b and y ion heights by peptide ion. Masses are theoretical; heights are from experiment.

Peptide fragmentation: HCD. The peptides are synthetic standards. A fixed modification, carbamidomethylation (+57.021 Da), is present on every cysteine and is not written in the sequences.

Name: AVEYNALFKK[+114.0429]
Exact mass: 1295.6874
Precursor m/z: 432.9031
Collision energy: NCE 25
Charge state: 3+
171.113	79 "b2"
261.156	26 "y1"
300.155	10 "b3"
325.205	5 "y4++"
360.724	4 "y5++"
389.251	37 "y2"
417.745	6 "y6++"
463.219	3 "b4"
499.277	10 "y7++"
536.319	100 "y3"
563.798	13 "y8++"
577.262	8 "b5"
613.332	3 "y9++"
648.299	10 "b6"
649.403	67 "y4"
720.440	50 "y5"
834.483	56 "y6"
997.547	6 "y7"

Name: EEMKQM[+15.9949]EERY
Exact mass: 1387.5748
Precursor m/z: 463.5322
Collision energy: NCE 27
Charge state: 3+
182.081	2 "y1"
259.092	3 "b2"
338.182	9 "y2"
467.225	29 "y3"
500.232	100 "y7++"
565.752	92 "y8++"
596.267	36 "y4"
630.273	7 "y9++"
743.303	8 "y5"
871.361	10 "y6"

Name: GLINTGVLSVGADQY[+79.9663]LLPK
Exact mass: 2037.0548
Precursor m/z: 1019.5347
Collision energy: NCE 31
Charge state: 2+
147.113	8 "y1"
244.166	79 "y2"
284.197	20 "b3"
357.250	14 "y3"
470.334	7 "y4"
499.287	4 "b5"
655.377	8 "b7"
768.461	5 "b8"
956.449	14 "y7"
1027.486	27 "y8"
1084.507	100 "y9"
1183.576	38 "y10"
1270.608	77 "y11"
1383.692	57 "y12"
1482.760	5 "y13"
1539.782	26 "y14"
1640.829	6 "y15"

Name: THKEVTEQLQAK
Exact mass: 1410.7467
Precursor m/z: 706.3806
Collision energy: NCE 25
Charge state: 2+
147.113	5 "y1"
218.150	12 "y2"
239.114	100 "b2"
346.208	8 "y3"
367.209	22 "b3"
459.293	7 "y4"
496.251	13 "b4"
587.327	38 "y10++"
595.320	19 "b5"
597.809	9 "b10++"
633.328	15 "b11++"
655.857	28 "y11++"
716.394	6 "y6"
817.441	30 "y7"
916.510	20 "y8"
953.469	8 "b8"
1045.552	51 "y9"
1173.647	79 "y10"
1194.611	8 "b10"
1265.648	8 "b11"

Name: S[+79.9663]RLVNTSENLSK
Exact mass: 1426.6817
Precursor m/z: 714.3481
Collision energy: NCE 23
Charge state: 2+
147.113	25 "y1"
234.145	62 "y2"
324.107	20 "b2"
347.229	14 "y3"
437.191	12 "b3"
461.272	41 "y4"
536.259	15 "b4"
541.237	18 "b9++"
590.314	11 "y5"
597.779	21 "b10++"
630.849	100 "y11++"
641.295	19 "b11++"
650.302	9 "b5"
677.346	13 "y6"
778.394	14 "y7"
892.437	25 "y8"
967.424	38 "b8"
991.505	10 "y9"
1081.467	23 "b9"
1104.589	25 "y10"
1194.551	44 "b10"
1281.583	14 "b11"

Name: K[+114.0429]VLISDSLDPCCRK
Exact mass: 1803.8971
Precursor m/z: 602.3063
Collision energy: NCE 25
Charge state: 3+
147.113	1 "y1"
342.214	15 "b2"
360.668	74 "y5++"
418.181	5 "y6++"
429.240	3 "b7++"
455.298	13 "b3"
463.245	2 "y3"
474.723	2 "y7++"
518.239	15 "y8++"
543.295	2 "b9++"
568.382	9 "b4"
575.753	3 "y9++"
619.269	21 "y10++"
623.275	2 "y4"
655.414	2 "b5"
675.811	29 "y11++"
720.328	37 "y5"
732.353	100 "y12++"
770.441	7 "b6"
781.887	13 "y13++"
835.355	9 "y6"
857.473	9 "b7"
948.439	2 "y7"
970.557	2 "b8"
1035.471	1 "y8"
1085.584	15 "b9"
1237.530	2 "y10"

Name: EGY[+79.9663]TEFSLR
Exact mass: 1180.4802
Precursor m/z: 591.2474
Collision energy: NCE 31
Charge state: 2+
175.119	25 "y1"
187.071	5 "b2"
288.203	19 "y2"
375.235	90 "y3"
430.101	8 "b3"
522.303	100 "y4"
526.726	4 "y8++"
531.149	2 "b4"
651.346	66 "y5"
660.191	1 "b5"
752.394	74 "y6"
995.423	16 "y7"
1052.445	7 "y8"

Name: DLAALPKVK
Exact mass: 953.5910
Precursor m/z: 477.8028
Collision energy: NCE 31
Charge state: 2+
147.113	5 "y1"
229.118	70 "b2"
246.181	7 "y2"
292.710	3 "y5++"
300.155	37 "b3"
328.229	1 "y6++"
363.747	13 "y7++"
371.193	17 "b4"
374.276	4 "y3"
420.289	3 "y8++"
471.329	91 "y4"
484.277	1 "b5"
584.413	27 "y5"
655.450	56 "y6"
726.487	100 "y7"
808.493	1 "b8"

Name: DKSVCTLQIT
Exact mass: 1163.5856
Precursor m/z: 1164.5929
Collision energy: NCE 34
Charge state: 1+
120.066	7 "y1"
244.129	44 "b2"
331.161	36 "b3"
361.208	13 "y3"
430.230	44 "b4"
474.292	4 "y4"
590.260	40 "b5"
691.308	42 "b6"
735.371	7 "y6"
804.392	72 "b7"
932.451	100 "b8"
1045.535	54 "b9"
1049.566	6 "y9"